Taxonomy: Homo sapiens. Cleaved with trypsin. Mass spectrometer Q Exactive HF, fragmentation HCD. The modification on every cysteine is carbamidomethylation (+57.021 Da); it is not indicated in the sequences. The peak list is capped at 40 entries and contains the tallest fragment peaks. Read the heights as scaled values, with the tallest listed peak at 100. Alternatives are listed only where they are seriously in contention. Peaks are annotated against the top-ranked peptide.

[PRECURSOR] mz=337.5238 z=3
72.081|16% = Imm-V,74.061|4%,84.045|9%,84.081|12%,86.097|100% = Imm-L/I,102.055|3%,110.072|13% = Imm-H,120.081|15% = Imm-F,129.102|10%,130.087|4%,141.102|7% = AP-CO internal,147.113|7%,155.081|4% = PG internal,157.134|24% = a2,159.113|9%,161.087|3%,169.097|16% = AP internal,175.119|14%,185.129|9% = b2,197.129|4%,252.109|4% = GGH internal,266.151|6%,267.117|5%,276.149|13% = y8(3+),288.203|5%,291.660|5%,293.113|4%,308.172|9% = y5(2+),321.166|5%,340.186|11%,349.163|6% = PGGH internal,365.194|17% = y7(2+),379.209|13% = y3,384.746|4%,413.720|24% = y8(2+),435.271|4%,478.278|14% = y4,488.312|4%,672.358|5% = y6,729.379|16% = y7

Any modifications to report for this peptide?
The answer is no.

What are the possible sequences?
- LAPGGHVGRF (confidence 0.99)